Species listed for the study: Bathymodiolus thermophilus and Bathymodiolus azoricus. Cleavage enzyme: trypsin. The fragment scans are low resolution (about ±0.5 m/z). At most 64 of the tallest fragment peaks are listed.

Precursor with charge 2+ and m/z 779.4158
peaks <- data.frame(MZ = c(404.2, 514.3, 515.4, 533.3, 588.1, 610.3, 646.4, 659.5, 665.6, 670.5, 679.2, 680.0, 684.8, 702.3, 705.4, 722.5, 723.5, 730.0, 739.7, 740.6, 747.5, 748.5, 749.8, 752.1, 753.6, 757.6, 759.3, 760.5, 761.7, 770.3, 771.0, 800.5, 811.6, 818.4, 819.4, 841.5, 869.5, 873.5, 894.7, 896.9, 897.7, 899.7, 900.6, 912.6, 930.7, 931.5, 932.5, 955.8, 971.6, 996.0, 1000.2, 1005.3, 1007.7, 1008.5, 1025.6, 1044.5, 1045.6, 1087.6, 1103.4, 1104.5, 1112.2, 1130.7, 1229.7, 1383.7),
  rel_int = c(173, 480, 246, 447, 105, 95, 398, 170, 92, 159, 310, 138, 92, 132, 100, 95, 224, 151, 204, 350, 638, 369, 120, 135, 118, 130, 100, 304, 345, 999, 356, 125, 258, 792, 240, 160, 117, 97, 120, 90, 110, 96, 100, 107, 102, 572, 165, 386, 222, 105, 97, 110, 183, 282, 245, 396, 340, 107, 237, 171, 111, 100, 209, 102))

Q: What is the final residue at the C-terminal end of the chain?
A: R, that is, arginine.

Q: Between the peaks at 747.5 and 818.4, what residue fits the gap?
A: The gap amounts to 70.9; the matching residue is alanine (A) at residue mass 71.0.

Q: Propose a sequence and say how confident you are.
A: VTQGQLLATLENDR (confidence 99%)

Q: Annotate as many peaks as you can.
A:
ion	m/z
y3	404.2
y4	533.3
y5	646.4
y6	747.5
y7	818.4
y8	931.5
y9	1044.5
y11	1229.7
y13(2+)	730.0
b5	514.3
b7	740.6
b8	811.6
b9	912.6
b10	1025.6
b13	1383.7
b6-NH3	610.3
b7-H2O	722.5
b7-NH3	723.5
b10-H2O	1007.7
b10-NH3	1008.5
prec-H2O(2+)	770.3
y6+i	748.5
y7+i	819.4
y8+i	932.5

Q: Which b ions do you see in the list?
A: b5, b7, b8, b9, b10 and b13.

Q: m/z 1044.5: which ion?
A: m/z 1044.5 represents y9, namely the last 9 residues (LLATLENDR), charge 1+.